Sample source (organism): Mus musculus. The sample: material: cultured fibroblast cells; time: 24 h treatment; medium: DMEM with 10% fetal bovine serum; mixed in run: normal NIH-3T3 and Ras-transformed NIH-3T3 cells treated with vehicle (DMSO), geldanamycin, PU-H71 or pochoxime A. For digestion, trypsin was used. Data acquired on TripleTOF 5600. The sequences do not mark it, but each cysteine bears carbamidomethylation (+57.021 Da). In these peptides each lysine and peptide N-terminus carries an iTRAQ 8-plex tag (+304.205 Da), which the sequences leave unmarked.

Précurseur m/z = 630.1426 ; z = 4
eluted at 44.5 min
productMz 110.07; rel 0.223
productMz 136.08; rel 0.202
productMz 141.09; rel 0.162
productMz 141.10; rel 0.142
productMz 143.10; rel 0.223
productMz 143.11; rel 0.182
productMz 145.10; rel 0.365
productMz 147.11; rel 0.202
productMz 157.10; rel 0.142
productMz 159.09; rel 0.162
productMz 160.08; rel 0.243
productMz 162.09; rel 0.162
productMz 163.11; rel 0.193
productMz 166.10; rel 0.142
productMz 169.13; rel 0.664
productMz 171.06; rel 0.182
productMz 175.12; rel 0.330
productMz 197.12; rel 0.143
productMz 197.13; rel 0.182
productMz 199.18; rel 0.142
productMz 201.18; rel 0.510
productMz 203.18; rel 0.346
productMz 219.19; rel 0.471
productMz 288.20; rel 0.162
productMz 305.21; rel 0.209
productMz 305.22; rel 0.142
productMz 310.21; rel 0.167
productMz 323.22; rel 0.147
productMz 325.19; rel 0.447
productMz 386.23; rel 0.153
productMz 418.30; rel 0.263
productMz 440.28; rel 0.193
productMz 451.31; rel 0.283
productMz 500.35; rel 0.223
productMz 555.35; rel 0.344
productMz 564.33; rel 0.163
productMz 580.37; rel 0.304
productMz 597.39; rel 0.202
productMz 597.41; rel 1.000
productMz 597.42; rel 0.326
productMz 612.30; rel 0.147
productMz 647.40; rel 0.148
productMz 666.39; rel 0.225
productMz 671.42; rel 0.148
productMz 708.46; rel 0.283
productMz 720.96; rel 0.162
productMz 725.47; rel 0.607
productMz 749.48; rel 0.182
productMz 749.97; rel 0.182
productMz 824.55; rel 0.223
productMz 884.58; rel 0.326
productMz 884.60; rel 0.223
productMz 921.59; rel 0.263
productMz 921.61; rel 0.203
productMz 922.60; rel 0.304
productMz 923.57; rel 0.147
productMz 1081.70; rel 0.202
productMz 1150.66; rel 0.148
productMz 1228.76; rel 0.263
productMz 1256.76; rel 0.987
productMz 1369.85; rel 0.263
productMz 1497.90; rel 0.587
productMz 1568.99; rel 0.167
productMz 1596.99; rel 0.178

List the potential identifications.
- FKPGAFIAGVPVQPVLIR, probability 99%

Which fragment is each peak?
175.12 [y_1]; 288.20 [y_2]; 310.21 [internal-PVL]; 325.19 [internal-PVQ]; 500.35 [y_4]; 555.35 [b_5++]; 597.41 [y_5]; 720.96 [b_8++]; 725.47 [y_6]; 824.55 [y_7]; 884.58 [b_2]; 921.59 [y_8]; 1228.76 [a_6]; 1256.76 [b_6]; 1369.85 [b_7]; 1497.90 [b_9]; 1596.99 [b_10]

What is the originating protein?
Lysophospholipid acyltransferase LPCAT4 (Lpcat4, Q6NVG1), residues 215 to 232.

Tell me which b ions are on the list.
b2, b5, b6, b7, b8, b9 and b10.

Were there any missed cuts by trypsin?
None.

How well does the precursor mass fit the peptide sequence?
Calculation gives m/z 630.1437, hence an error of -1.7 ppm.